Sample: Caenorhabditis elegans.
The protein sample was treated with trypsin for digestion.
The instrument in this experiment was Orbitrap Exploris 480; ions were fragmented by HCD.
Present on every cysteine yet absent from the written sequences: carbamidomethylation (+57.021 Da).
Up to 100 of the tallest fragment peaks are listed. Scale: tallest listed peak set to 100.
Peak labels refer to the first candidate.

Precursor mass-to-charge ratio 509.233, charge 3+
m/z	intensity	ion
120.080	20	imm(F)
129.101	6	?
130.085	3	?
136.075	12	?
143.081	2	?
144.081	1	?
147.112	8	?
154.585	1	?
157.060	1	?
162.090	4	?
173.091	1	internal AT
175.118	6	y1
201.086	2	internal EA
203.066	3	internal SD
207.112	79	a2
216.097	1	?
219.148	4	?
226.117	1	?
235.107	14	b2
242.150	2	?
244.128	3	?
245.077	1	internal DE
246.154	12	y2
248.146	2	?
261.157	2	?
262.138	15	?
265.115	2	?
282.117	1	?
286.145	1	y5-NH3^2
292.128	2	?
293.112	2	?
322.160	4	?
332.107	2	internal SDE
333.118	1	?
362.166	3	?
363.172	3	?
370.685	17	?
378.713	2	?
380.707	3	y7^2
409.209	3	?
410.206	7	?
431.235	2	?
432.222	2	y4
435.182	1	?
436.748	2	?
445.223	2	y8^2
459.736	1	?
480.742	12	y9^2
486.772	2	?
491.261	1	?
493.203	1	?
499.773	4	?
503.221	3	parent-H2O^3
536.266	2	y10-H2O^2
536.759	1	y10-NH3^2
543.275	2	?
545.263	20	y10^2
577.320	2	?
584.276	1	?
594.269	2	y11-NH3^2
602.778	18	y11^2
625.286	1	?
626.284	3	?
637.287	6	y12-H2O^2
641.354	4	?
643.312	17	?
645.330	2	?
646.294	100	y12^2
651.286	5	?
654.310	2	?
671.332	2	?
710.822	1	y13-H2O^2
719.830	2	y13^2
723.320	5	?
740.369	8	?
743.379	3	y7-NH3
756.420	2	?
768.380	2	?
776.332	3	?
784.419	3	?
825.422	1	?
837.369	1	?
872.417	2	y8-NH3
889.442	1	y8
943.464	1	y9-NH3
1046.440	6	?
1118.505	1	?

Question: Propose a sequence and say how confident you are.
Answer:
#1 SFSDEAEATRGEAR | almost certain

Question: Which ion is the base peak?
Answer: The ion at m/z 646.294 is y12^2, corresponding to the last 12 residues (SDEAEATRGEAR), charge 2+.

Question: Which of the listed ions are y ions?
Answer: y1, y2, y4, y7, y8, y9, y10, y11, y12 and y13.

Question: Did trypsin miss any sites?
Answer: Yes; the enzyme missed 1, after R10.

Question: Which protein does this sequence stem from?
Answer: Kinesin-like protein (bmk-1, G5ECF4), residues 796 to 809.